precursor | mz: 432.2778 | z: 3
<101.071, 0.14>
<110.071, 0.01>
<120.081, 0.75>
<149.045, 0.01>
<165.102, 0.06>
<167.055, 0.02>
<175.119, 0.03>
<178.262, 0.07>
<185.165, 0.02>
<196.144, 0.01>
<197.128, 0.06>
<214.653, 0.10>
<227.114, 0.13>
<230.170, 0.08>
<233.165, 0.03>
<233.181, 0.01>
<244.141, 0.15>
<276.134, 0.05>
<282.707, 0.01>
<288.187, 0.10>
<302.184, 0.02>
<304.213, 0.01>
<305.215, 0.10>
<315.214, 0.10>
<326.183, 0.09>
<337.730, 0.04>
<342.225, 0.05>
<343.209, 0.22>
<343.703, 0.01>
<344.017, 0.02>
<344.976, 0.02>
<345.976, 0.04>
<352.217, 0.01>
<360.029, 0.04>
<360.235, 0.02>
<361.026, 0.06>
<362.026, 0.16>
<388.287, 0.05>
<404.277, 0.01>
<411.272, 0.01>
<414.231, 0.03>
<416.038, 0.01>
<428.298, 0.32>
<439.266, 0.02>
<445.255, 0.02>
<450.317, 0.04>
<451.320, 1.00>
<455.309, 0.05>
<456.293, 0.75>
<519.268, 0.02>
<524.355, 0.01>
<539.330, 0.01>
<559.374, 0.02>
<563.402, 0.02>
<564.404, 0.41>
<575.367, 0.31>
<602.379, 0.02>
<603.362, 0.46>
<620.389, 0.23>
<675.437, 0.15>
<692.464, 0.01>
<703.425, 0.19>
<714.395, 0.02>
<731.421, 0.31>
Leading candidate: SRVIFQLK(+304.21), almost certain
Formula: C54[13C]7H104N14[15N]2O14
Calculated mass: 1293.8093 Da
Error: +1.7 ppm
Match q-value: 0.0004
Neutral mass: 1293.812 Da
Order not fixed by the main ion series: S1-R2
Interpreted peaks: Q immonium (101.071), F immonium (120.081), b2-NH3 (227.114), b2 (244.141), internal FQ (276.134), y2 2+ (282.707), b5 2+ (302.184), tag ion (305.215), a3 (315.214), b3-NH3 (326.183), b3 (343.209), a4 (428.298), b4-NH3 (439.266), y1 (451.320), b4 (456.293), y2 (564.404), a5 (575.367), b5 (603.362), y3-NH3 (675.437), y3 (692.464), a6 (703.425), b6-NH3 (714.395), b6 (731.421)

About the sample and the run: The origin of the sample is Mus musculus. Digested with trypsin. Fragmentation was carried out by HCD, with Orbitrap Fusion Lumos as the instrument.